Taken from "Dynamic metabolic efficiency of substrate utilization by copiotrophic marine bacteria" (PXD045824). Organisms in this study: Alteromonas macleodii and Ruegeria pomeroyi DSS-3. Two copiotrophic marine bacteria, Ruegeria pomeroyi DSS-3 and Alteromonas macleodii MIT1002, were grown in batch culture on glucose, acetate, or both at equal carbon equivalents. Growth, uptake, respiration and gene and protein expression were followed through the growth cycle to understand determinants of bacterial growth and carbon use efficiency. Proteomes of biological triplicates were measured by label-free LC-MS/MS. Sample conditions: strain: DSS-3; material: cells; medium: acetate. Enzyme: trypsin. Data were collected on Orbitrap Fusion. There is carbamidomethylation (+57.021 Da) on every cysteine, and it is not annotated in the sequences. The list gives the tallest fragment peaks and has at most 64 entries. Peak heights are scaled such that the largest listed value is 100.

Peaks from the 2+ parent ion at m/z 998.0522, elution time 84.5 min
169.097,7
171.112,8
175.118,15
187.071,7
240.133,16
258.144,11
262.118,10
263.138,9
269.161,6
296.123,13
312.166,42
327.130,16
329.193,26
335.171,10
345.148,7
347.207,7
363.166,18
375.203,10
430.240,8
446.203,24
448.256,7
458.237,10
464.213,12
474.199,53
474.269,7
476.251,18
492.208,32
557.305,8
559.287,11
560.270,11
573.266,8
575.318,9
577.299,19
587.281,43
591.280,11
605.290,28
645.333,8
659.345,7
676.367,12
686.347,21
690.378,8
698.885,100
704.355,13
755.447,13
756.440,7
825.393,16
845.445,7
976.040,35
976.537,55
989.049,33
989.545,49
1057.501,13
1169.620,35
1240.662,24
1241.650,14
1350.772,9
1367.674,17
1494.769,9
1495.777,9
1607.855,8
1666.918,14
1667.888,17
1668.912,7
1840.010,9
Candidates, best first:
* VASLLDRAPNLTVQSTPGR (0.99)
Mods: none
Precursor error: -0.5 ppm
Matched intensity: 39%
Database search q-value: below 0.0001
Observed mass: 1994.090 Da
Order taken from the database: V1-A2, L4-D6, P9-L11, T12-V13, Q14-S15, P17-G18
Interpreted peaks: 171.112 [b2]; 175.118 [y1]; 240.133 [b3-H2O]; 258.144 [b3]; 312.166 [y3-NH3]; 329.193 [y3]; 430.240 [y4]; 645.333 [y6]; 690.378 [y13-NH3++]; 698.885 [y13++]; 845.445 [y8]; 989.049 [p-H2O++]; 989.545 [p-NH3++]; 1169.620 [y11]; 1240.662 [y12]; 1350.772 [b13]; 1494.769 [y14-NH3]; 1495.777 [y14-NH3 13C]; 1607.855 [y15-NH3]; 1666.918 [b16]